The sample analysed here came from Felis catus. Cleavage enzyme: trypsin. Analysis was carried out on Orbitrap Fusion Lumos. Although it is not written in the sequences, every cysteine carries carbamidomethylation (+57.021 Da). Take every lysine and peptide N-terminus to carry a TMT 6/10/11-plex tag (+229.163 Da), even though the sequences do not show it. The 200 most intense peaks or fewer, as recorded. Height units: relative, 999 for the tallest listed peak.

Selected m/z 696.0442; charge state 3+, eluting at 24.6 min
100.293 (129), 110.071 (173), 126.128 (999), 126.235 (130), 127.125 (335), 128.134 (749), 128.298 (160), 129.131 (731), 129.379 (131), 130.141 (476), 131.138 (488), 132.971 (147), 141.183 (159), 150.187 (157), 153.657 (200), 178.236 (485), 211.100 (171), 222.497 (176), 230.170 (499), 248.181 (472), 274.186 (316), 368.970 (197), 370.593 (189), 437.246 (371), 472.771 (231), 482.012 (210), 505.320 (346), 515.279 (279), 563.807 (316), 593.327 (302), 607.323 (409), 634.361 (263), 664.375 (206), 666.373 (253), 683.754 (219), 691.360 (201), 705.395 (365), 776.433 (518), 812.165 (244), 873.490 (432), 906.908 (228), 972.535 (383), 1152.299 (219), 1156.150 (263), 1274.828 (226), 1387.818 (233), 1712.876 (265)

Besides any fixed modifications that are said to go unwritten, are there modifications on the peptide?
No modification to report.

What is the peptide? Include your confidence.
  RESLQEGPSPAAEEK - secure, 99%

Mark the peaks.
[(126.128, "reporter ion"), (128.134, "reporter ion"), (129.131, "reporter ion"), (776.433, "y5"), (230.170, "cleaved tag"), (131.138, "reporter ion"), (130.141, "reporter ion"), (873.490, "y6"), (607.323, "b9(2+)"), (972.535, "b6"), (437.246, "y6(2+)"), (705.395, "y4"), (505.320, "y2"), (127.125, "reporter ion"), (563.807, "b8(2+)"), (515.279, "b7(2+)"), (634.361, "y3"), (691.360, "b11(2+)")]